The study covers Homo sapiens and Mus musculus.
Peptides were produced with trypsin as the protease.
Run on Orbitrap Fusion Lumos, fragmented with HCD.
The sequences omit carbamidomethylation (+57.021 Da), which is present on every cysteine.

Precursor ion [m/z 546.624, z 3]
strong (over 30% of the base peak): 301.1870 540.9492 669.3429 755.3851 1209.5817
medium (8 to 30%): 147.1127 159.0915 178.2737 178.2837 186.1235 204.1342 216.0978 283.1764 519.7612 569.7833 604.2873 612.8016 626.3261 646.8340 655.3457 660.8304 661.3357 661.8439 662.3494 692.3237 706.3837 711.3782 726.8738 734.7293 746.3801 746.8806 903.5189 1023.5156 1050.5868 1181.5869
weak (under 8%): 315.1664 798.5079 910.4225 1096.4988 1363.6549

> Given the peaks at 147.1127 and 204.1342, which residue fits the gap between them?
The match is glycine (G): gap 57.0215, residue mass 57.0215.

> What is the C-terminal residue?
Lysine, written K.

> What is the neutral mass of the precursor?
With 1.00728 as the proton mass, (m/z − 1.00728) × 3 = 1636.850 Da.

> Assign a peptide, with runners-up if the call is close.
KGESWFFRWLPGK
Probability correct: 99%

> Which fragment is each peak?
147.1127 y_1; 159.0915 W immonium; 186.1235 b_2; 204.1342 y_2; 283.1764 y_3-H2O; 301.1870 y_3; 315.1664 b_3; 519.7612 b_8^2; 540.9492 precursor-NH3^3; 604.2873 b_9-NH3^2; 612.8016 b_9^2; 660.8304 b_10-NH3^2; 661.3357 b_10-NH3^2 iso1; 662.3494 y_10^2; 669.3429 b_10^2; 726.8738 y_11^2; 746.3801 b_12^2; 746.8806 b_12^2 iso1; 755.3851 y_12^2; 903.5189 y_7; 1050.5868 y_8

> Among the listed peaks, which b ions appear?
b2, b3, b8, b9, b10 and b12.

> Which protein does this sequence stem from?
Protein transport protein Sec16A (SEC16A, O15027, Homo sapiens), residues 2104 to 2116.

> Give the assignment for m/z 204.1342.
That's y_2 at m/z 204.1342, in other words the last 2 residues (GK), charge 1+.